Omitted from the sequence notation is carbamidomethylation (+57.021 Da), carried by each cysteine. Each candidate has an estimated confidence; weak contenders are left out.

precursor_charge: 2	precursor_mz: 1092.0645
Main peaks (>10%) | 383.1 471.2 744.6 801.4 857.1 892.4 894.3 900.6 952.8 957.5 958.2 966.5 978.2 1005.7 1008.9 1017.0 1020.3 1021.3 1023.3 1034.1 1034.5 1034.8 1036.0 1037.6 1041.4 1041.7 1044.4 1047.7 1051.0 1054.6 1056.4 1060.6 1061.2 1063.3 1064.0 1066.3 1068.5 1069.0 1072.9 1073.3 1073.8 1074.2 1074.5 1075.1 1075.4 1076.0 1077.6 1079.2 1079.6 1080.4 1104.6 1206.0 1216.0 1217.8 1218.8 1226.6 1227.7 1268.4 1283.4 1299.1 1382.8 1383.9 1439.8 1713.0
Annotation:
y8	801.4
y10	957.5
y17^2+	857.1
b10	966.5
y12	1217.8
b12	1226.6
b14	1382.8
b11	1079.6
y11	1104.6
b12 M+1	1227.7
b14 M+1	1383.9
y17	1713.0
y7	744.6
y12 M+1	1218.8
y18^2+	892.4
b5	471.2
b11 M+1	1080.4
b15	1439.8
b4-NH3	383.1
y9	900.6
Likeliest peptide: [-17.0265]-QCGAAPGDLILFGVGPVTSVNK, very likely, 90%
PTMs: cyclisation to pyroglutamate on the N-terminus
Precursor mass error: +2.4 ppm
Intensity explained: 43%
Backbone bonds with an ion: 8 of 21

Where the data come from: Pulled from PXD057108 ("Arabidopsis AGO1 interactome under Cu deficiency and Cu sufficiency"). The sample originates from Arabidopsis thaliana. The sample: strain: Col-0; material: seedlings; time: 12 days growth; extract: Strep-Tactin affinity purification of TST-AGO1 complexes. The digesting enzyme was trypsin. MS instrument: Orbitrap Fusion | fragmentation: CID. Fragment masses are of low resolution, good to about 0.5 m/z.